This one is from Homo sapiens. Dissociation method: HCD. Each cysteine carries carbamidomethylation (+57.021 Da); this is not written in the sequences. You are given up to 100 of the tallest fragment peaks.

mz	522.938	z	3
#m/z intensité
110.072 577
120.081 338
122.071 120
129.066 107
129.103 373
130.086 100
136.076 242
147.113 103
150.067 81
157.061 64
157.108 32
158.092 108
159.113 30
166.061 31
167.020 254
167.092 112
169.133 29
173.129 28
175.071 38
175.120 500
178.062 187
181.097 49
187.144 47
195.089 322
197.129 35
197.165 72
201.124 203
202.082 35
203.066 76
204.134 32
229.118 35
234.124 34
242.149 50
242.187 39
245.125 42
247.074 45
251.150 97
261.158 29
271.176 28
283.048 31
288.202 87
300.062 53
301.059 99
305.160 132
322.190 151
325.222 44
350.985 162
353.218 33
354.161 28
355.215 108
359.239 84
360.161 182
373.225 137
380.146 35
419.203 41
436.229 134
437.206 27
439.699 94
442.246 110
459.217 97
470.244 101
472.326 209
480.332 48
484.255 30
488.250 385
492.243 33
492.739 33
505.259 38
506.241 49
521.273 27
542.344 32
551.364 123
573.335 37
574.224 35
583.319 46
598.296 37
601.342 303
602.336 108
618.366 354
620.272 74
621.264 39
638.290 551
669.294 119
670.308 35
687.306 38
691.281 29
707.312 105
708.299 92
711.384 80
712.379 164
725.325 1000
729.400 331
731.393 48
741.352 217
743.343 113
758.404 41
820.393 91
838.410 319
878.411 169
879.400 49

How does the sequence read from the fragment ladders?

Precursor neutral mass is 1565.792 Da (m/z 522.938, charge state 3+).

Beginning at water plus a proton (19.018), read the y ions from the C-terminus:
y1 175.120: +156.102 = R
y2 322.190: +147.070 = F
y3 436.229: +114.039 = N
y5 638.290: +202.061 = maybe A + M, or D + S; order not shown
y6 725.325: +87.035 = S
y7 838.410: +113.085 = L/I
MH+ exceeds the last y ion by 728.39, corresponding to a gap that this step does not resolve

Starting from a proton (1.007), the b series reads from the N-terminus:
b2 242.187: +241.180 = maybe K + L/I; order not shown
b3 373.225: +131.038 = M
b4 488.250: +115.025 = D
b5 601.342: +113.092 = L/I
b6 729.400: +128.058 = Q

These steps get as far as (241.180 Da)MDLQLS(202.061 Da)NFR, leaving the gaps open. Read L as L or I.

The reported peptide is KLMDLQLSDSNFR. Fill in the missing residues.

Gap 241.180 -> KL (241.179)
Gap 202.061 -> DS (202.059)
Its calculated mass is 1565.787 Da, and the precursor gives 1565.792.

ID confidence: secure
Interpreted peaks: 120.081 F immonium, 157.108 y1-H2O, 158.092 y1-NH3, 173.129 internal-LS-CO, 175.071 internal-SD-CO, 175.120 y1, 201.124 internal-LS, 202.082 internal-SN, 203.066 internal-SD, 229.118 internal-DL, 242.149 internal-LQ, 242.187 b2, 247.074 internal-MD, 305.160 y2-NH3, 322.190 y2, 354.161 y6-H2O++, 355.215 b3-H2O, 360.161 internal-LMD, 373.225 b3, 419.203 y3-NH3, 436.229 y3, 470.244 b4-H2O, 488.250 b4, 505.259 y4-H2O, 506.241 y4-NH3, 601.342 b5, 620.272 y5-H2O, 621.264 y5-NH3, 638.290 y5, 707.312 y6-H2O, 708.299 y6-NH3, 711.384 b6-H2O, 712.379 b6-NH3, 725.325 y6, 729.400 b6, 820.393 y7-H2O, 838.410 y7